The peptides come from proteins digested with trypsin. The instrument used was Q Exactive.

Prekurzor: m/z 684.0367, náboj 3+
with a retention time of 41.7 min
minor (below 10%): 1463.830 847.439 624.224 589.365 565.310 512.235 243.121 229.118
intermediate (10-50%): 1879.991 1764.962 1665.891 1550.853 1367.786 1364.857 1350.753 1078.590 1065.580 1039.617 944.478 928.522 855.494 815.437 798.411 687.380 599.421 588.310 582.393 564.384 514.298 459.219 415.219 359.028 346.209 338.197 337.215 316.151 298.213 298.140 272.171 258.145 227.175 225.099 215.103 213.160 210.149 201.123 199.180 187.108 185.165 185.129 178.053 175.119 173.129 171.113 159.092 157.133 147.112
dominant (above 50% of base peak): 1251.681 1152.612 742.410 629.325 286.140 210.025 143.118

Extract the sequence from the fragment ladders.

With a charge of 3+, the precursor at m/z 684.0367 amounts to 2049.088 Da as a neutral molecule.

y series, read from the C-terminus, beginning at water plus a proton (19.018):
y1 147.112: +128.094 = K
y3 346.209: +199.097 = maybe A + Q; order not shown
y5 588.310: +242.101 = maybe N + Q; order not shown
y6 687.380: +99.070 = V
y7 815.437: +128.057 = Q
y8 928.522: +113.085 = L/I
y9 1065.580: +137.058 = H
y10 1152.612: +87.032 = S
y11 1251.681: +99.069 = V
y12 1350.753: +99.072 = V
y13 1463.830: +113.077 = L/I
y14 1550.853: +87.023 = S
y15 1665.891: +115.038 = D
y16 1764.962: +99.071 = V
y17 1879.991: +115.029 = D
Step from the final y ion to the whole peptide (MH+): 170.10 = maybe A + V, or G + L/I; order not shown

b ions, from the N-terminus, starting at a proton (1.007):
b2 171.113: +170.106 = maybe A + V, or G + L/I; order not shown
b3 286.140: +115.027 = D

Partial sequence: [170.106]DVDSLVVSHLQV[242.101][199.097]K. Any L could be I.

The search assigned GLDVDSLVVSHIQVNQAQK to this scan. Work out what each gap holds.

- GL: calculated 170.106, observed 170.106
- NQ: calculated 242.102, observed 242.101
- AQ: calculated 199.096, observed 199.097
Calculated mass 2049.085 Da; observed 2049.088 Da.

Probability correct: 99%
Fragment ions:
- y1, 147.112
- y3, 346.209
- y5, 588.310
- y6, 687.380
- y7, 815.437
- y8, 928.522
- y9, 1065.580
- y10, 1152.612
- y11, 1251.681
- y12, 1350.753
- y13, 1463.830
- y14, 1550.853
- y15, 1665.891
- y16, 1764.962
- y17, 1879.991
- b2, 171.113
- b3, 286.140
- y7-NH3, 798.411
- a2, 143.118
- a3, 258.145
- int(SL-CO), 173.129
- int(LV-CO), 185.165
- int(VS), 187.108
- int(SL), 201.123
- int(LV), 213.160
- int(DV), 215.103
- int(SH), 225.099
- int(LD), 229.118
- int(DSL-H2O), 298.140
- int(DSL), 316.151
- int(VDSL), 415.219